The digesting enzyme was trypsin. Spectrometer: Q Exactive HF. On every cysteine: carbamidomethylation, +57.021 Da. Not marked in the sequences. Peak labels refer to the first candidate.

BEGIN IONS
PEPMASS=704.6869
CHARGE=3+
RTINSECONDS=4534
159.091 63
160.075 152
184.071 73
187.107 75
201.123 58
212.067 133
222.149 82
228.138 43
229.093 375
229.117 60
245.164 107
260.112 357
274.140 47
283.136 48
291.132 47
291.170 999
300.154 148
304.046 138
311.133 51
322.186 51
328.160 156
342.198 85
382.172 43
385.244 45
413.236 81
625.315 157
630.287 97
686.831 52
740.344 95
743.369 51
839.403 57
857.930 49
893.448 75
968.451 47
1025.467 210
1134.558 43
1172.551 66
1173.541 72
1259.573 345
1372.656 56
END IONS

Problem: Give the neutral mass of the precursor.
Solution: Evaluating 3 × (m/z − 1.00728) gives 2111.039 Da.

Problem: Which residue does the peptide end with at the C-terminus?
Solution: Arginine, R.

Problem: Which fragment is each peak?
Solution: 625.315 (y5); 740.344 (y6 +D); 839.403 (y7 +V); 968.451 (y8 +E); 1025.467 (y9 +G); 1172.551 (y10 +F); 1259.573 (y11 +S); 630.287 (y11(2+)); 1372.656 (y12 +I); 686.831 (y12(2+)); 743.369 (y13(2+) +L); 229.093 (b2 +NN); 328.160 (b3 +V); 212.067 (b2-NH3); 311.133 (b3-NH3); 382.172 (b4-NH3); 300.154 (internal ALD); 413.236 (internal ALDL)

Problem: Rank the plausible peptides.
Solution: NNVALDLISFGEVDHNAQR, secure

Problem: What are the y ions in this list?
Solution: y5, y6, y7, y8, y9, y10, y11, y12 and y13.

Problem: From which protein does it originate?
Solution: Ubiquitin interaction motif family protein (TGME49_223960, A0A125YXU8), residues 135 to 153.